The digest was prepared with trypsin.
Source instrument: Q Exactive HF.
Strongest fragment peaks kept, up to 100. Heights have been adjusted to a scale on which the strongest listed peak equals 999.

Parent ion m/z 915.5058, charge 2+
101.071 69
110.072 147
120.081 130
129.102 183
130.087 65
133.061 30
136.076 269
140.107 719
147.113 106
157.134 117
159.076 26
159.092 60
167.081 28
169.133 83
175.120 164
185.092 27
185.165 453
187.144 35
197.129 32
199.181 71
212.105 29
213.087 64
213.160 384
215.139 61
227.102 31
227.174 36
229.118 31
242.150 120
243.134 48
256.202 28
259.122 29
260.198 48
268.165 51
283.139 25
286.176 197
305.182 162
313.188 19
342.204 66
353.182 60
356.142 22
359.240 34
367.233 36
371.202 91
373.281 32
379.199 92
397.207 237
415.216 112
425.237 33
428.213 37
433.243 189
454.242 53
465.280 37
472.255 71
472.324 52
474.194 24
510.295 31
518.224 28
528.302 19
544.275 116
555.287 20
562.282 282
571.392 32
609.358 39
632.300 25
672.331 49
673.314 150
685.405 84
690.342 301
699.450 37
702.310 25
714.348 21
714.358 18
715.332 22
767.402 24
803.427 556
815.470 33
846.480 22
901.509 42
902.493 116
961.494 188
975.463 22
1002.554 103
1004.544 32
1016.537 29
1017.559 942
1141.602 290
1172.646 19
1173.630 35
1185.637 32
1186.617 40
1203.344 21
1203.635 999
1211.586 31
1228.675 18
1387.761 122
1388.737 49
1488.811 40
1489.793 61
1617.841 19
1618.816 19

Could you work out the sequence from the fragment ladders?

At charge 2+, a precursor m/z of 915.5058 gives a neutral mass of 1828.997 Da.

y ladder from the C-terminus, baseline water + proton = 19.018:
y1 147.113: +128.095 = K
y3 305.182: +158.069 = a gap, perhaps A + S, or G + T
y4 433.243: +128.061 = Q
y5 562.282: +129.039 = E
y6 690.342: +128.060 = Q
y7 803.427: +113.085 = L/I
y9 1017.559: +214.132 = a gap, perhaps L/I + T
y10 1203.635: +186.076 = W
y 1387.761: +184.126 = a gap, perhaps A + L/I
y 1488.811: +101.050 = T
y 1617.841: +129.030 = E
Last y -> MH+ (whole peptide): 212.16 = a gap, perhaps L/I + V

b ions in order from the N-terminus, measured from a proton (1.007):
b2 213.160: +212.153 = a gap, perhaps L/I + V
b3 342.204: +129.044 = E

Combined: <212.153>ET<184.126>W<214.132>LQEQ<158.069>K. These steps give only the mass of each gap. Each L may be isoleucine.

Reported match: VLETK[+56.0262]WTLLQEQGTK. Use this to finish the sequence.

212.153: VL, 212.152 by calculation
184.126: K[+56.0262], 184.121 by calculation
214.132: TL, 214.132 by calculation
158.069: GT, 158.069 by calculation
Whole peptide: calculated 1828.993 Da, measured 1828.997.

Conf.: highly likely
Annotation: 1203.635 (y10) | 1017.559 (y9) | 803.427 (y7) | 185.165 (a2) | 213.160 (b2) | 690.342 (y6) | 562.282 (y5) | 397.207 (int ETK[+56.0262]-H2O) | 286.176 (int TK[+56.0262]) | 433.243 (y4) | 129.102 (y1-H2O) | 305.182 (y3) | 673.314 (y6-NH3) | 1387.761 (y11) | 242.150 (int LQ) | 544.275 (y5-H2O) | 415.216 (int ETK[+56.0262]) | 147.113 (y1) | 199.181 (int LL-CO) | 472.255 (int TK[+56.0262]W) | 101.071 (Imm-Q) | 342.204 (b3) | 130.087 (y1-NH3) | 215.139 (int TL) | 159.092 (Imm-W) | 268.165 (int TK[+56.0262]-H2O) | 672.331 (y6-H2O) | 243.134 (int LE) | 1488.811 (y12) | 1186.617 (y10-NH3) | 609.358 (b5-H2O) | 227.174 (int LL) | 187.144 (int TL-CO) | 425.237 (b4-H2O) | 197.129 (int TL-H2O) | 1185.637 (y10-H2O) | 159.076 (int GT) | 1617.841 (y13) | 528.302 (int LETK[+56.0262])